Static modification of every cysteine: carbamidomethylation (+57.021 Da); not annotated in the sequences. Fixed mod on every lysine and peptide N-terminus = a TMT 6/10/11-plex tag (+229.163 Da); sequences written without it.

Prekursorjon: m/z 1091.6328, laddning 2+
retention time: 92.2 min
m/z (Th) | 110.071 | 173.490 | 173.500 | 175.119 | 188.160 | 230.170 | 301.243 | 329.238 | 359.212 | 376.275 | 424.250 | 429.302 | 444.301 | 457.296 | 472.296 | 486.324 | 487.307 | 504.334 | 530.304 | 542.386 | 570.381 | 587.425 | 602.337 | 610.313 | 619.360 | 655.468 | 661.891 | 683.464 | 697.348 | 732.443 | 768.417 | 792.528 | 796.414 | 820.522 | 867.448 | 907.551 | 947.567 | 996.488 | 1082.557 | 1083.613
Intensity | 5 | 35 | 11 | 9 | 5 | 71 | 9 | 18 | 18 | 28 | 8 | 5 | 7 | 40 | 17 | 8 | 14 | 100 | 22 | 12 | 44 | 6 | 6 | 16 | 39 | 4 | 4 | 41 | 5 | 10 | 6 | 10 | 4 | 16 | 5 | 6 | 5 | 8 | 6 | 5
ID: VQLLHSQNTSLIN[Deamidated]QK (very high, 99%)
Molecular formula: C90[13C]8H166N24[15N]2O29; Intensity explained: 71%; Bonds covered: 10 of 14; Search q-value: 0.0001; Precursor neutral mass: 2181.251 Da; Residues the ladder does not order: Q7-L11
Fragment assignments:
m/z 110.071: imm H
m/z 230.170: whole tag
m/z 301.243: a1
m/z 329.238: b1
m/z 376.275: y1
m/z 429.302: a2
m/z 457.296: b2
m/z 486.324: y2-H2O
m/z 487.307: y2-NH3
m/z 504.334: y2
m/z 542.386: a3
m/z 570.381: b3
m/z 602.337: y3-NH3
m/z 619.360: y3
m/z 655.468: a4
m/z 683.464: b4
m/z 732.443: y4
m/z 792.528: a5
m/z 820.522: b5
m/z 907.551: b6

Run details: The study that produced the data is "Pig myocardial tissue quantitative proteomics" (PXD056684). The analysed material came from Sus scrofa domesticus. Sample conditions: strain: Large White; material: myocardial tissue. The proteins had been digested by trypsin. Mass spectrometer: Orbitrap Fusion. Fragmentation method: HCD.